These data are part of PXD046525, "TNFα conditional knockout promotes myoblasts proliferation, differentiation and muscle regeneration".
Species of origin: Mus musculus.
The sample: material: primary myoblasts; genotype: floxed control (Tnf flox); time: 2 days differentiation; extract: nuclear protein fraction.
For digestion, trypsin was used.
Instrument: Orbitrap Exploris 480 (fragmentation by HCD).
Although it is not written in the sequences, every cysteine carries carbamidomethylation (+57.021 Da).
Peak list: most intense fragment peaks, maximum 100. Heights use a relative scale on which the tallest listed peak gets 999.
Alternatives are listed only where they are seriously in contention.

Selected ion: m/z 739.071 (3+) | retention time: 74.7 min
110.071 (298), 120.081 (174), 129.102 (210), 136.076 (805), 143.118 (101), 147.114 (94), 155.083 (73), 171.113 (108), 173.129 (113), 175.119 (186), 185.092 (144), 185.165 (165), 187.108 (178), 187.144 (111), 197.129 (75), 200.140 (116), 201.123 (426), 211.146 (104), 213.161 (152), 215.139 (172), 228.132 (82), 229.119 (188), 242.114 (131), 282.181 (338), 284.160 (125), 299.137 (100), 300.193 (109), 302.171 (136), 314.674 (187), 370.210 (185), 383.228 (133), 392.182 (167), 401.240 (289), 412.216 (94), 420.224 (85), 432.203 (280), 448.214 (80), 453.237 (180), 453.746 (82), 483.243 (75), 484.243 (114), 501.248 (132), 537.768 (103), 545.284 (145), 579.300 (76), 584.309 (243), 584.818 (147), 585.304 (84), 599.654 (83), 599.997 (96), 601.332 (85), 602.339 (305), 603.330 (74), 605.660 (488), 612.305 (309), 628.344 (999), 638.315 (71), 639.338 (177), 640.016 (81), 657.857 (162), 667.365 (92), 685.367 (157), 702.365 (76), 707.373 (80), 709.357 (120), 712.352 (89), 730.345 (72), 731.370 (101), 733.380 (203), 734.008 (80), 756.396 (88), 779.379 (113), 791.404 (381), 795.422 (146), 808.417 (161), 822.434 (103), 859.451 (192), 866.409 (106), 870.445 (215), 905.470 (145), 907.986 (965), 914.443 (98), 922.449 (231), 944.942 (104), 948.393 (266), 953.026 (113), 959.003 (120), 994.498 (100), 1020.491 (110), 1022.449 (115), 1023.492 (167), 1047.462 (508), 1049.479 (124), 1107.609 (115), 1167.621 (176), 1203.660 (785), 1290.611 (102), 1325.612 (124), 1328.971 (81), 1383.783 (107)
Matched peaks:
y1 +R 175.12
y3 +PC 432.20
y4 +L 545.28
y6 +HI 795.42
y10 1203.66
y10++ 602.34
y15++ 859.45
y16++ +P 907.99
y17+++ +T 639.34
b2 +VS 187.11
b3 +L 300.19
b4 +T 401.24
y11-NH3++ 657.86
y14-NH3++ 822.43
b3-H2O 282.18
b4-H2O 383.23
internal PGS 242.11
internal SLT-H2O 284.16
internal SLT 302.17
internal PGSLE 484.24
imm(H) 110.07
Sequence: VSLTPGSLEQPPTLHILPCR (confidence 0.90)
Chemical formula: C98H163N27O29S
Bonds covered: 9 of 19
Neutral mass: 2214.191 Da
Another precursor seems to contribute: DLYANTVLSGGTTMYPGIADR [z=3] - b2 229.12, b3 392.18, y6 628.34, y7 791.40, y8 922.45, y9 1023.49, y13 1325.61